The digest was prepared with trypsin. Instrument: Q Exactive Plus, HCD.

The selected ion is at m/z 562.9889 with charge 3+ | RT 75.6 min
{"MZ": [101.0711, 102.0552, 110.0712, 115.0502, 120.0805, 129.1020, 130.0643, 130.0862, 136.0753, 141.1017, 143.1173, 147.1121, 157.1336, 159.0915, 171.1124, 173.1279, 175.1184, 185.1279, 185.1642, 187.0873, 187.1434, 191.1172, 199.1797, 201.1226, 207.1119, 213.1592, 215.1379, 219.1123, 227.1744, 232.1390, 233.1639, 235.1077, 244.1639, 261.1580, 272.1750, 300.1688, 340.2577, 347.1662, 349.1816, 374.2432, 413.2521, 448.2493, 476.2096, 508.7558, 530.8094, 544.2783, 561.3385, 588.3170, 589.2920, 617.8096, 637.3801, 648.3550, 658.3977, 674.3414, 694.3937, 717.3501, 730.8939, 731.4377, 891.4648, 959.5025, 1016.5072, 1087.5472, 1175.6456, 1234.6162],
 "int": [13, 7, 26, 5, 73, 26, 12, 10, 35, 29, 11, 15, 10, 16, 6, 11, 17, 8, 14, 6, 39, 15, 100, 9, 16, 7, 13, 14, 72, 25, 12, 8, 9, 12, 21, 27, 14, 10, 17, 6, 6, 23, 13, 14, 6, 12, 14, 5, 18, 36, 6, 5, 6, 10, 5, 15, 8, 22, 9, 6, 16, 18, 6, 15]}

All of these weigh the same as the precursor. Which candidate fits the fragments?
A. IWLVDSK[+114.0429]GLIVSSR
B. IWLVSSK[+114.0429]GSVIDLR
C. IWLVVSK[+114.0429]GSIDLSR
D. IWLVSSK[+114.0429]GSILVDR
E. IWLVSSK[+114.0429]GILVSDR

The answer is A. The number of matched b and y ions is 11 for A, 6 for B, 6 for C, 6 for D and 6 for E.

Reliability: 99%
What each peak is:
159.0915 imm W
175.1184 y1
272.1750 a2
300.1688 b2
349.1816 y3
413.2521 b3
448.2493 y4
530.8094 y9^2+
561.3385 y5
588.3170 y10^2+
694.3937 y12^2+
731.4377 y7
1175.6456 y10